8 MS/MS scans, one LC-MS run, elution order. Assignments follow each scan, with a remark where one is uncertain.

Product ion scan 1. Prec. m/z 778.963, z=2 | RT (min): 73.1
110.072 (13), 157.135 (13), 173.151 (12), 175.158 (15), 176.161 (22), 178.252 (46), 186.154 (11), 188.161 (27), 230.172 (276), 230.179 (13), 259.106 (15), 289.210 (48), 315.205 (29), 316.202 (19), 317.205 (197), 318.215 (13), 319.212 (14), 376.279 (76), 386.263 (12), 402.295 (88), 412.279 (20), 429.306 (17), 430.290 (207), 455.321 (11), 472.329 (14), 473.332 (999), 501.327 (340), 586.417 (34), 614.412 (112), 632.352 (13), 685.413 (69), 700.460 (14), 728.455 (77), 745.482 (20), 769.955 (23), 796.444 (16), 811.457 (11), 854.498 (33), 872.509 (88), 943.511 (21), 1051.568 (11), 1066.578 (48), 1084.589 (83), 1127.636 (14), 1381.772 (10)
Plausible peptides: no reliable match
Precursor neutral mass: 1555.911 Da

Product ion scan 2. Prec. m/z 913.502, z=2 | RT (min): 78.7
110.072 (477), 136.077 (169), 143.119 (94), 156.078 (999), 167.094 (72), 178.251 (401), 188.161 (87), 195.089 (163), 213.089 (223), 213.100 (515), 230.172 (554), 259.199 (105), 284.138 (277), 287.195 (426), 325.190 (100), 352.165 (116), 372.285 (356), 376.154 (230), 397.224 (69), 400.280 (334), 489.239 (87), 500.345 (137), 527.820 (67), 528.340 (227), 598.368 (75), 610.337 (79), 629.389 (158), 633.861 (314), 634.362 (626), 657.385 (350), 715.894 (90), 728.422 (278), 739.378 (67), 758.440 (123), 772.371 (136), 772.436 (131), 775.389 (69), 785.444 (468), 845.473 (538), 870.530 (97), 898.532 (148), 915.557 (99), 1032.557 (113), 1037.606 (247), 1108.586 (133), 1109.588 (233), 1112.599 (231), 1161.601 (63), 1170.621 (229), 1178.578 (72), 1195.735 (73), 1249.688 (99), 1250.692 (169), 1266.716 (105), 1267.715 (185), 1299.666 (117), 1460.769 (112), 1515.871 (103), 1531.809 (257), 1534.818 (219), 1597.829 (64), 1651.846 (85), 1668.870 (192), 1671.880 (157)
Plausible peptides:
1. (tmt)-GLQEAGIRPDYLAGH (0.99)
Share of listed intensity explained: 58%
Bond coverage: 13 of 14
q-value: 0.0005
Protein match: Malonyl CoA-acyl carrier protein transacylase (Dhaf_3818, B8FRS4)
Residues: 75-89
Precursor neutral mass: 1824.989 Da
Ion assignments:
110.072 477 immonium H
136.077 169 immonium Y
143.119 94 unknown
156.078 999 y1
167.094 72 unknown
178.251 401 unknown
188.161 87 unknown
195.089 163 y2-H2O
213.089 223 PD internal
213.100 515 y2
230.172 554 whole tag
259.199 105 a1
284.138 277 y3
287.195 426 b1
325.190 100 unknown
352.165 116 unknown
372.285 356 a2
376.154 230 PDY internal
397.224 69 y4
400.280 334 b2
489.239 87 PDYL internal
500.345 137 a3
527.820 67 b8++
528.340 227 b3
598.368 75 unknown
610.337 79 unknown
629.389 158 a4
633.861 314 b10++
634.362 626 unknown
657.385 350 b4
715.894 90 unknown
728.422 278 b5
739.378 67 unknown
758.440 123 unknown
772.371 136 y7
772.436 131 unknown
775.389 69 unknown
785.444 468 b6
845.473 538 unknown
870.530 97 a7
898.532 148 b7
915.557 99 unknown
1032.557 113 unknown
1037.606 247 b8-NH3
1108.586 133 unknown
1109.588 233 unknown
1112.599 231 unknown
1161.601 63 unknown
1170.621 229 unknown
1178.578 72 unknown
1195.735 73 unknown
1249.688 99 b10-NH3
1250.692 169 unknown
1266.716 105 b10
1267.715 185 unknown
1299.666 117 unknown
1460.769 112 unknown
1515.871 103 unknown
1531.809 257 unknown
1534.818 219 unknown
1597.829 64 unknown
1651.846 85 unknown
1668.870 192 unknown
1671.880 157 unknown

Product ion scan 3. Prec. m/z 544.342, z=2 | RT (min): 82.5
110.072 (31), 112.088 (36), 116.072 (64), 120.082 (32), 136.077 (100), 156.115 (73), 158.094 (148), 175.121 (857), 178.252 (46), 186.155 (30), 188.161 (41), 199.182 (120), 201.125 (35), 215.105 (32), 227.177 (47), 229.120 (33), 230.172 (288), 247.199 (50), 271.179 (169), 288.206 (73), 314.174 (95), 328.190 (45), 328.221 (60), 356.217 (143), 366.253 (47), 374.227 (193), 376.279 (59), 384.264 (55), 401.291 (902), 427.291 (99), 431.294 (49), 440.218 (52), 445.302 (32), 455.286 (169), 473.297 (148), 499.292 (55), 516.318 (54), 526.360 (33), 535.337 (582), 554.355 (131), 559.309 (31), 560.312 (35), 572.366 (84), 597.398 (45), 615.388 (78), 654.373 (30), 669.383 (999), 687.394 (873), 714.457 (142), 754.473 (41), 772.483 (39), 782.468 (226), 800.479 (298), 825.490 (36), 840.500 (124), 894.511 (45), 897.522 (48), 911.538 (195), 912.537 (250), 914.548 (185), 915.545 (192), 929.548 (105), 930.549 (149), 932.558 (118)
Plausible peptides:
1. VDK(tmt)DILR (0.90)
Share of listed intensity explained: 65%
Bond coverage: 5 of 6
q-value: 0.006
Protein match: DNA polymerase III subunit alpha (Dhaf_2410, B8FTK4)
Residues: 119-125
Precursor neutral mass: 1086.669 Da
Ion assignments:
110.072 31 unknown
112.088 36 immonium R-NH3
116.072 64 unknown
120.082 32 unknown
136.077 100 unknown
156.115 73 unknown
158.094 148 y1-NH3
175.121 857 y1
178.252 46 unknown
186.155 30 unknown
188.161 41 unknown
199.182 120 IL-CO internal
201.125 35 DI-CO internal
215.105 32 b2
227.177 47 IL internal
229.120 33 DI internal
230.172 288 whole tag
247.199 50 unknown
271.179 169 y2-NH3
288.206 73 y2
314.174 95 unknown
328.190 45 unknown
328.221 60 unknown
356.217 143 unknown
366.253 47 unknown
374.227 193 unknown
376.279 59 unknown
384.264 55 y3-NH3
401.291 902 y3
427.291 99 unknown
431.294 49 unknown
440.218 52 unknown
445.302 32 DK(tmt)-CO internal
455.286 169 unknown
473.297 148 DK(tmt) internal
499.292 55 y4-NH3
516.318 54 y4
526.360 33 unknown
535.337 582 prec-H2O++
554.355 131 b3-H2O
559.309 31 unknown
560.312 35 unknown
572.366 84 b3
597.398 45 unknown
615.388 78 unknown
654.373 30 unknown
669.383 999 b4-H2O
687.394 873 b4
714.457 142 unknown
754.473 41 unknown
772.483 39 a5
782.468 226 b5-H2O
800.479 298 b5
825.490 36 unknown
840.500 124 unknown
894.511 45 unknown
897.522 48 unknown
911.538 195 unknown
912.537 250 unknown
914.548 185 unknown
915.545 192 unknown
929.548 105 unknown
930.549 149 unknown
932.558 118 unknown

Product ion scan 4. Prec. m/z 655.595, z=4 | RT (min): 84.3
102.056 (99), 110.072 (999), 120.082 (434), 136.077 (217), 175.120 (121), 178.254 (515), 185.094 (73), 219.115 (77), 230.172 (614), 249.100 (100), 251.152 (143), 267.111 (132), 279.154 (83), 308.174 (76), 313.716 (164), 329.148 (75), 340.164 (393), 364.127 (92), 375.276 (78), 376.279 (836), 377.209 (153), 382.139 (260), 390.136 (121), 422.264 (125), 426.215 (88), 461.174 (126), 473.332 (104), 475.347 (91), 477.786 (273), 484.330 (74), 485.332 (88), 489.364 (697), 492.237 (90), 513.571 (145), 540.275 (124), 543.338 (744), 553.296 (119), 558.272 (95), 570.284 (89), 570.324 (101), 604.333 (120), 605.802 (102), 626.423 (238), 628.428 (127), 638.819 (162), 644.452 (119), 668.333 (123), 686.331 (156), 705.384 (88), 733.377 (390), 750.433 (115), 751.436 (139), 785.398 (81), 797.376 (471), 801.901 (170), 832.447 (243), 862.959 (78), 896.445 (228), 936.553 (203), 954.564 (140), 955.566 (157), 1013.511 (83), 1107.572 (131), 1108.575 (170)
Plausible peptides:
1. (tmt)-M(ox)YQEVFAGLHEDP(ox)SQHLK(tmt) (0.70)
Precursor neutral mass: 2618.351 Da
Ion assignments:
102.056 99 immonium E
110.072 999 immonium H
120.082 434 immonium F
136.077 217 immonium Y
175.120 121 unknown
178.254 515 unknown
185.094 73 unknown
219.115 77 FA internal
230.172 614 whole tag
249.100 100 HE-H2O internal
251.152 143 LH internal
267.111 132 HE internal
279.154 83 unknown
308.174 76 GLH internal
313.716 164 y3++
329.148 75 P(ox)SQ internal
340.164 393 unknown
364.127 92 HED-H2O internal
375.276 78 unknown
376.279 836 y1
377.209 153 b1
382.139 260 HED internal
390.136 121 unknown
422.264 125 unknown
426.215 88 unknown
461.174 126 unknown
473.332 104 unknown
475.347 91 unknown
477.786 273 y6++
484.330 74 unknown
485.332 88 unknown
489.364 697 y2
492.237 90 unknown
513.571 145 unknown
540.275 124 b2
543.338 744 unknown
553.296 119 unknown
558.272 95 unknown
570.284 89 unknown
570.324 101 unknown
604.333 120 b3-CH4SO
605.802 102 unknown
626.423 238 y3
628.428 127 unknown
638.819 162 unknown
644.452 119 unknown
668.333 123 b3
686.331 156 unknown
705.384 88 unknown
733.377 390 b4-CH4SO
750.433 115 unknown
751.436 139 unknown
785.398 81 unknown
797.376 471 b4
801.901 170 unknown
832.447 243 b5-CH4SO
862.959 78 unknown
896.445 228 b5
936.553 203 y6-H2O
954.564 140 y6
955.566 157 y6 isotope
1013.511 83 unknown
1107.572 131 b8-CH4SO
1108.575 170 b8-CH4SO isotope

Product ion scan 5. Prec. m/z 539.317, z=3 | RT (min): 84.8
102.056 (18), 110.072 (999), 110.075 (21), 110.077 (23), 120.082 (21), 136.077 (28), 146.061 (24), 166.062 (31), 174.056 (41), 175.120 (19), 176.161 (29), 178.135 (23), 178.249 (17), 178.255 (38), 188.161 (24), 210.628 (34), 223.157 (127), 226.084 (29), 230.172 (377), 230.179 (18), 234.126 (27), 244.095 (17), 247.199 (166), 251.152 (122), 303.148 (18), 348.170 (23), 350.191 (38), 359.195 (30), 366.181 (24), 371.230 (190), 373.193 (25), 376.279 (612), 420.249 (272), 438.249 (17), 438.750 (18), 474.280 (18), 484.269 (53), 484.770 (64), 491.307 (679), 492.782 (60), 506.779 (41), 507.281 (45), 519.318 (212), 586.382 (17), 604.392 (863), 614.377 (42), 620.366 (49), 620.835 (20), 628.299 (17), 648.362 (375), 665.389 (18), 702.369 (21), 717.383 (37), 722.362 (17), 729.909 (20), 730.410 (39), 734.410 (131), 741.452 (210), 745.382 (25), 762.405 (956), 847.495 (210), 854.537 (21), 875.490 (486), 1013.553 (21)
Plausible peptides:
1. (tmt)-W(kyn)VENLHLDK(tmt) (0.90)
Share of listed intensity explained: 86%
Bond coverage: 8 of 8
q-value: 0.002
Protein match: Phosphoribulokinase/uridine kinase (Dhaf_3054, B8G016)
Residues: 149-157
Precursor neutral mass: 1614.929 Da
Ion assignments:
102.056 18 immonium E
110.072 999 immonium H
110.075 21 unknown
110.077 23 unknown
120.082 21 unknown
136.077 28 unknown
146.061 24 unknown
166.062 31 unknown
174.056 41 unknown
175.120 19 unknown
176.161 29 unknown
178.135 23 unknown
178.249 17 unknown
178.255 38 unknown
188.161 24 unknown
210.628 34 unknown
223.157 127 LH-CO internal
226.084 29 EN-H2O internal
230.172 377 whole tag
230.179 18 unknown
234.126 27 unknown
244.095 17 EN internal
247.199 166 unknown
251.152 122 LH internal
303.148 18 unknown
348.170 23 unknown
350.191 38 unknown
359.195 30 unknown
366.181 24 HLD internal
371.230 190 y4++
373.193 25 unknown
376.279 612 y1
420.249 272 b1
438.249 17 unknown
438.750 18 unknown
474.280 18 y2-NH3
484.269 53 unknown
484.770 64 unknown
491.307 679 y2
492.782 60 unknown
506.779 41 b6++
507.281 45 b6++ isotope
519.318 212 b2
586.382 17 y3-H2O
604.392 863 y3
614.377 42 unknown
620.366 49 a3
620.835 20 b8++
628.299 17 unknown
648.362 375 b3
665.389 18 unknown
702.369 21 unknown
717.383 37 unknown
722.362 17 unknown
729.909 20 unknown
730.410 39 unknown
734.410 131 a4
741.452 210 y4
745.382 25 b4-NH3
762.405 956 b4
847.495 210 a5
854.537 21 y5
875.490 486 b5
1013.553 21 unknown

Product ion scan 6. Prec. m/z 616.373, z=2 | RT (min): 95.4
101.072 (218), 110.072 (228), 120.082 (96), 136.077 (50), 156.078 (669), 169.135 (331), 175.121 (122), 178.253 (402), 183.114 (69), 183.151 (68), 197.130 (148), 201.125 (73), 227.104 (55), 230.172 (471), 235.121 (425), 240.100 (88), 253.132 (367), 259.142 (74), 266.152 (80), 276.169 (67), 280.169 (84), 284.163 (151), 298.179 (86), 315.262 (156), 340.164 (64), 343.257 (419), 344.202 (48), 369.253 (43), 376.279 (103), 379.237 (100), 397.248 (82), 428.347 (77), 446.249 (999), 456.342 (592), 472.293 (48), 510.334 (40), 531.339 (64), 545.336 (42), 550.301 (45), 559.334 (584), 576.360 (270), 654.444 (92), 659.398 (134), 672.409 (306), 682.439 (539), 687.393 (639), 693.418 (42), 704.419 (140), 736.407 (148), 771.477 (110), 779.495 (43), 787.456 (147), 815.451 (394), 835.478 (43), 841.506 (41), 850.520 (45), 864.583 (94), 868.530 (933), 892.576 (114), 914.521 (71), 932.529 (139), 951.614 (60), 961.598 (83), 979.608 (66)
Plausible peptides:
1. (tmt)-LLPEPLSPH (0.99)
Share of listed intensity explained: 38%
Bond coverage: 7 of 8
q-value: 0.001
Protein match: Transcriptional regulator, MerR family (Dhaf_0114, B8FZA0)
Residues: 113-121
Precursor neutral mass: 1230.731 Da
Ion assignments:
101.072 218 unknown
110.072 228 immonium H
120.082 96 unknown
136.077 50 unknown
156.078 669 y1
169.135 331 unknown
175.121 122 unknown
178.253 402 unknown
183.114 69 unknown
183.151 68 unknown
197.130 148 unknown
201.125 73 unknown
227.104 55 unknown
230.172 471 whole tag
235.121 425 y2-H2O
240.100 88 unknown
253.132 367 y2
259.142 74 unknown
266.152 80 unknown
276.169 67 unknown
280.169 84 PLS-H2O internal
284.163 151 unknown
298.179 86 PLS internal
315.262 156 a1
340.164 64 y3
343.257 419 b1
344.202 48 unknown
369.253 43 unknown
376.279 103 unknown
379.237 100 unknown
397.248 82 unknown
428.347 77 a2
446.249 999 unknown
456.342 592 b2
472.293 48 unknown
510.334 40 unknown
531.339 64 unknown
545.336 42 unknown
550.301 45 y5
559.334 584 unknown
576.360 270 unknown
654.444 92 a4
659.398 134 unknown
672.409 306 unknown
682.439 539 b4
687.393 639 unknown
693.418 42 unknown
704.419 140 unknown
736.407 148 unknown
771.477 110 unknown
779.495 43 b5
787.456 147 unknown
815.451 394 unknown
835.478 43 unknown
841.506 41 unknown
850.520 45 unknown
864.583 94 a6
868.530 933 unknown
892.576 114 b6
914.521 71 unknown
932.529 139 unknown
951.614 60 a7
961.598 83 b7-H2O
979.608 66 b7

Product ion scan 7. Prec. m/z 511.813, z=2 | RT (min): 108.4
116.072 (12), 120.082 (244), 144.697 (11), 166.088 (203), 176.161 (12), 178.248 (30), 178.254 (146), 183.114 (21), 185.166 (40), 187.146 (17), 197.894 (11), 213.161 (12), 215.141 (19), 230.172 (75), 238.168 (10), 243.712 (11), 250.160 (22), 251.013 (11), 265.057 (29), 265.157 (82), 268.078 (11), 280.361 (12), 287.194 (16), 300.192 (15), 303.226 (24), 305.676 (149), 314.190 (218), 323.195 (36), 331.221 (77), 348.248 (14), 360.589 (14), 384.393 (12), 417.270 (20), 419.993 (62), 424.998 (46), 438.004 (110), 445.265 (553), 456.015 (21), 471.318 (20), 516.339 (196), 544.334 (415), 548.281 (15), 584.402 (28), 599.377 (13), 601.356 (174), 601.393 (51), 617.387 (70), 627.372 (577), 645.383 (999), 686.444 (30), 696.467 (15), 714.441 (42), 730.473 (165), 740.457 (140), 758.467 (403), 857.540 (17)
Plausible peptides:
1. (tmt)-TNVTLVF (0.99)
Share of listed intensity explained: 75%
Bond coverage: 6 of 6
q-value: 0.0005
Protein match: Probable transaldolase (tal, B8FZ81)
Residues: 104-110
Precursor neutral mass: 1021.611 Da
Ion assignments:
116.072 12 unknown
120.082 244 immonium F
144.697 11 unknown
166.088 203 y1
176.161 12 unknown
178.248 30 unknown
178.254 146 unknown
183.114 21 unknown
185.166 40 LV-CO internal
187.146 17 TL-CO internal
197.894 11 unknown
213.161 12 LV internal
215.141 19 TL internal
230.172 75 whole tag
238.168 10 unknown
243.712 11 unknown
250.160 22 unknown
251.013 11 unknown
265.057 29 unknown
265.157 82 y2
268.078 11 unknown
280.361 12 unknown
287.194 16 unknown
300.192 15 unknown
303.226 24 a1
305.676 149 unknown
314.190 218 unknown
323.195 36 unknown
331.221 77 b1
348.248 14 unknown
360.589 14 unknown
384.393 12 unknown
417.270 20 a2
419.993 62 unknown
424.998 46 unknown
438.004 110 unknown
445.265 553 b2
456.015 21 unknown
471.318 20 unknown
516.339 196 a3
544.334 415 b3
548.281 15 unknown
584.402 28 unknown
599.377 13 unknown
601.356 174 unknown
601.393 51 unknown
617.387 70 a4
627.372 577 b4-H2O
645.383 999 b4
686.444 30 unknown
696.467 15 unknown
714.441 42 unknown
730.473 165 a5
740.457 140 b5-H2O
758.467 403 b5
857.540 17 b6

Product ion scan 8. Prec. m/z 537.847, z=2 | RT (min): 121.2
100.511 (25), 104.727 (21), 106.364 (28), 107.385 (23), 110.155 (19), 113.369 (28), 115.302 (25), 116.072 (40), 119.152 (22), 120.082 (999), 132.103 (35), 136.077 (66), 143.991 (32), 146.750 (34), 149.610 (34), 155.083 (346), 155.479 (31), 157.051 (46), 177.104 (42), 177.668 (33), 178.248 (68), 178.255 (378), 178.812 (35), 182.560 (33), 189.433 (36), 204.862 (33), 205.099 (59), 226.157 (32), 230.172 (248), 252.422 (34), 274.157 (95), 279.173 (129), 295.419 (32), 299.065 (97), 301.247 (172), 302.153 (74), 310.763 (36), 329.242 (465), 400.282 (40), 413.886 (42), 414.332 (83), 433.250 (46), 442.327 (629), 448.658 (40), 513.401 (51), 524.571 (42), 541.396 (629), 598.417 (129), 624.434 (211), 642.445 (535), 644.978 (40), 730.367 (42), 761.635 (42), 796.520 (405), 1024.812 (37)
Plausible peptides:
1. (tmt)-VIVTPGFL (0.99)
Share of listed intensity explained: 73%
Bond coverage: 6 of 7
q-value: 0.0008
Protein match: Basic membrane lipoprotein (Dhaf_2259, B8FSS9)
Residues: 106-113
Precursor neutral mass: 1073.679 Da
Ion assignments:
100.511 25 unknown
104.727 21 unknown
106.364 28 unknown
107.385 23 unknown
110.155 19 unknown
113.369 28 unknown
115.302 25 unknown
116.072 40 unknown
119.152 22 unknown
120.082 999 immonium F
132.103 35 y1
136.077 66 unknown
143.991 32 unknown
146.750 34 unknown
149.610 34 unknown
155.083 346 PG internal
155.479 31 unknown
157.051 46 unknown
177.104 42 GF-CO internal
177.668 33 unknown
178.248 68 unknown
178.255 378 unknown
178.812 35 unknown
182.560 33 unknown
189.433 36 unknown
204.862 33 unknown
205.099 59 GF internal
226.157 32 unknown
230.172 248 whole tag
252.422 34 unknown
274.157 95 unknown
279.173 129 y2
295.419 32 unknown
299.065 97 unknown
301.247 172 a1
302.153 74 PGF internal
310.763 36 unknown
329.242 465 b1
400.282 40 unknown
413.886 42 unknown
414.332 83 a2
433.250 46 y4
442.327 629 b2
448.658 40 unknown
513.401 51 a3
524.571 42 unknown
541.396 629 b3
598.417 129 unknown
624.434 211 b4-H2O
642.445 535 b4
644.978 40 unknown
730.367 42 unknown
761.635 42 unknown
796.520 405 b6
1024.812 37 unknown

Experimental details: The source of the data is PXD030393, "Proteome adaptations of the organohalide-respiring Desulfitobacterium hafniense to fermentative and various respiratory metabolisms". The sample was obtained from Desulfitobacterium hafniense DCB-2. Protein cleavage by trypsin. Run on Orbitrap Fusion Lumos, fragmented with HCD.